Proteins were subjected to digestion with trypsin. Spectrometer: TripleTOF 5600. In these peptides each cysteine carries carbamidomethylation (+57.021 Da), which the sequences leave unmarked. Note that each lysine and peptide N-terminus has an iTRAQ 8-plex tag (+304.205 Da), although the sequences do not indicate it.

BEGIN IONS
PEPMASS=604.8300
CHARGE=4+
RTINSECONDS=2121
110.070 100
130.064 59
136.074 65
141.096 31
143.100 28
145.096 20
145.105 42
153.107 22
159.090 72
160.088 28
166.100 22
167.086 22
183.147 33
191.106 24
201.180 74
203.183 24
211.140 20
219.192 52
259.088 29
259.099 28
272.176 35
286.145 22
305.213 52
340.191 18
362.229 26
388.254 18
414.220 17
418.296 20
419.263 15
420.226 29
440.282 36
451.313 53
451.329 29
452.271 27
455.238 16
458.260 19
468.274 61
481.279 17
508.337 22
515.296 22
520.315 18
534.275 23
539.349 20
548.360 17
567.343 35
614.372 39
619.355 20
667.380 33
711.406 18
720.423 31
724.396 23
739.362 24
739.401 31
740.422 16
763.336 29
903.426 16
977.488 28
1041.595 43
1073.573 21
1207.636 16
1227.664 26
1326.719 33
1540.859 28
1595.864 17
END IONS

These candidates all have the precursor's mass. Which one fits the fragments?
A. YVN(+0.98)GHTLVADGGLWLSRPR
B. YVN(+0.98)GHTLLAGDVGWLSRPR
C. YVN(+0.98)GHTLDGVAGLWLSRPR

YVN(+0.98)GHTLVADGGLWLSRPR (A). Per candidate, the matched b and y ions number 11 for A, 9 for B and 9 for C.

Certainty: 95%
Matched peaks: 272.176 = y2, 515.296 = y4, 1041.595 = y9, 1227.664 = y11, 1326.719 = y12, 720.423 = y13^2, 1540.859 = y14, 468.274 = b1, 567.343 = b2, 739.401 = b4, 977.488 = b6, 711.406 = y13-H2O^2, 1073.573 = b7-NH3, 440.282 = a1, 539.349 = a2, 110.070 = immonium H, 136.074 = immonium Y, 159.090 = immonium W, 305.213 = whole tag